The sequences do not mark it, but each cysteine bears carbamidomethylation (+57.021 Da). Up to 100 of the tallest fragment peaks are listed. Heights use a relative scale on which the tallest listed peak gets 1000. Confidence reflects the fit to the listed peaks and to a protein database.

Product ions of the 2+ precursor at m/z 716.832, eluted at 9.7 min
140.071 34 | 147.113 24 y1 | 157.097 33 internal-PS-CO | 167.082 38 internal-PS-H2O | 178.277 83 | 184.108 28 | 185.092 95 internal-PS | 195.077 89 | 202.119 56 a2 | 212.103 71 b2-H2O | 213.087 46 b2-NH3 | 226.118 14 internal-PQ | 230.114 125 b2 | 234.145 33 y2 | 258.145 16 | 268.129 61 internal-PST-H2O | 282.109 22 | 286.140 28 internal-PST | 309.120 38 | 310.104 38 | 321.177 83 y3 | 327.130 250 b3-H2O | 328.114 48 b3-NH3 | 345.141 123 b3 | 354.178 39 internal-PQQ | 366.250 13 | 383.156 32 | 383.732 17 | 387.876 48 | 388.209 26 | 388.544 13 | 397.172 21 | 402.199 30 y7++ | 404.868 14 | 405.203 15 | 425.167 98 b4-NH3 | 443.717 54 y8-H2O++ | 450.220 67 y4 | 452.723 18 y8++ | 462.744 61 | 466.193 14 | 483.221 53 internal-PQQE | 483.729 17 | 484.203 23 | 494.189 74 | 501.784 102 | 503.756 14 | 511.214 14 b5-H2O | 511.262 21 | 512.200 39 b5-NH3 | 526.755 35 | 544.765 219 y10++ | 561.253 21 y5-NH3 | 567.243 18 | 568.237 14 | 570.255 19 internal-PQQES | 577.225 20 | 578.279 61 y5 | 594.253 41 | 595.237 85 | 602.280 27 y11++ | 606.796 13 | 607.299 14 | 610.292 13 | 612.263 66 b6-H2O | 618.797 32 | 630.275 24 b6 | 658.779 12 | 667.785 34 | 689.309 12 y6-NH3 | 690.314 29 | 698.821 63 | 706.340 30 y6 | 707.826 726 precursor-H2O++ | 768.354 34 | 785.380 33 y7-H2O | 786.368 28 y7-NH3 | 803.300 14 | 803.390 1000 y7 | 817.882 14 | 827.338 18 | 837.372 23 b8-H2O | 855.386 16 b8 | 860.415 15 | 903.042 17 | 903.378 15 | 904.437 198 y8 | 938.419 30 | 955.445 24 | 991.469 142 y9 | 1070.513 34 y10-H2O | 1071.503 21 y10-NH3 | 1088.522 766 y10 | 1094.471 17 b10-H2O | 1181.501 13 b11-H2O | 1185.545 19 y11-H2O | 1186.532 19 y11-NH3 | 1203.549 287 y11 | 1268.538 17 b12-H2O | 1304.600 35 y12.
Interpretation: QTDPSTPQQESSK - 99%
PTMs: none | Formula: C57H93N17O26 | Calculated monoisotopic mass: 1431.6478 Da

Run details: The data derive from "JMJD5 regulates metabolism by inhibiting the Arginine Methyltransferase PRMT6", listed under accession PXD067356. The study covers Homo sapiens and Mus musculus. Proteolysis was carried out with trypsin. Peptides were fragmented with HCD and the spectra were recorded on Orbitrap Fusion Lumos.